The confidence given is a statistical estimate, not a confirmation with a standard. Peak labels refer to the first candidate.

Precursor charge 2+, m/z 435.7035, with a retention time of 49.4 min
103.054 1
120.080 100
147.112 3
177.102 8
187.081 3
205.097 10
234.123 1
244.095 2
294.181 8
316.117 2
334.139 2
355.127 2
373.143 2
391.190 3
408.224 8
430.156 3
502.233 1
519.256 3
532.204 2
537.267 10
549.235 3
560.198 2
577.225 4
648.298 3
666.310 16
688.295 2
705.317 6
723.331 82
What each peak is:
  147.112 y1 +K
  294.181 y2 +F
  408.224 y3 +N
  537.267 y4 +E
  666.310 y5 +E
  723.331 y6 +G
  205.097 b2 +FG
  334.139 b3 +E
  577.225 b5 +EN
  519.256 y4-H2O
  648.298 y5-H2O
  705.317 y6-H2O
  560.198 b5-NH3
  177.102 a2
  244.095 int EN
  430.156 int GEEN
  120.080 imm(F)
Shortlist: {"FGEENFK": "99%"}
Formula: C40H55N9O13; Calculated mass: 869.3919 Da; Error: +0.6 ppm; Explained intensity: 93%; Bonds covered: 6 of 6; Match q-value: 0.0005; Order not shown by the fragments: none

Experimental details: Digestion protease: trypsin. Recorded on LTQ Orbitrap Elite.